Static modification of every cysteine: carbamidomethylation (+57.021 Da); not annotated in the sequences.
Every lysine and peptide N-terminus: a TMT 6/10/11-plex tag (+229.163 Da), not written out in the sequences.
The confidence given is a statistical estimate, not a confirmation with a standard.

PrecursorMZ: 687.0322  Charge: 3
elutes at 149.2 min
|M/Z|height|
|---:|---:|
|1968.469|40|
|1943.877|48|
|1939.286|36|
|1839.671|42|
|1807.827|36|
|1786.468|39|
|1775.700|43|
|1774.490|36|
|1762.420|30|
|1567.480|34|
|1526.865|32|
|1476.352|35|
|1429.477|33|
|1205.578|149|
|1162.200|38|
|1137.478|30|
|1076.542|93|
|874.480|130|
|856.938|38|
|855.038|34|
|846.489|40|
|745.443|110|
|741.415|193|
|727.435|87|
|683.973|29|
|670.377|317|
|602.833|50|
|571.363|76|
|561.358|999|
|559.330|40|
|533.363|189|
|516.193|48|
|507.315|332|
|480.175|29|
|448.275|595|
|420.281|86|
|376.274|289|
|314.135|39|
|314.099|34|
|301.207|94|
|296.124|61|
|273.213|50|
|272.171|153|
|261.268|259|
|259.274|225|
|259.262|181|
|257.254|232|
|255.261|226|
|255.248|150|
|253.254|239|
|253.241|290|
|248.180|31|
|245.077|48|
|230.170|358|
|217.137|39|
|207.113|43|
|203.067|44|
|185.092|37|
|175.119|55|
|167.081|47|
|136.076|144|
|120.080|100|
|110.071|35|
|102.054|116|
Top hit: AFIPSESDELAYMK
Confidence: very high
Runners-up: n/a
Molecular formula: C88[13C]8H149N17[15N]2O28S
Calculated monoisotopic mass: 2058.0749 Da
Explained intensity: 61%
Backbone bonds with an ion: 11 of 13
Protein: Uncharacterized protein (MGAL_10B060635, A0A8B6GB76)
Location: 83-96
Termini: one end was not made by the enzyme
Order taken from the database: P4-S5, S7-D8
Interpreted peaks: 102.05 [E immonium]; 120.08 [F immonium]; 136.08 [Y immonium]; 167.08 [internal-PS-H2O]; 185.09 [internal-PS]; 203.07 [internal-SD]; 230.17 [whole tag]; 245.08 [internal-DE]; 273.21 [a1]; 296.12 [internal-PSE-H2O]; 301.21 [b1]; 314.14 [internal-PSE]; 376.27 [y1]; 420.28 [a2]; 448.28 [b2]; 507.32 [y2]; 516.19 [internal-PSESD]; 533.36 [a3]; 561.36 [b3]; 670.38 [y3]; 727.44 [b5-H2O]; 741.42 [y4]; 745.44 [b5]; 846.49 [a6]; 874.48 [b6]; 1076.54 [b8]; 1205.58 [b9]

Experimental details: Material from Mytilus galloprovincialis was analysed. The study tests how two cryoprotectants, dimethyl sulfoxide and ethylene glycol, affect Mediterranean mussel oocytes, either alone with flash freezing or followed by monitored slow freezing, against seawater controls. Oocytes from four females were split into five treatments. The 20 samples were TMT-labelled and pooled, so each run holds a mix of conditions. Recorded for this sample: material: oocytes; multiplexed conditions: seawater control, DMSO 1.5 M, ethylene glycol 1.5 M, each cryoprotectant with flash freezing or monitored slow freezing; fraction: 5. Proteins were cut into peptides with trypsin. Acquired on LTQ Orbitrap Elite.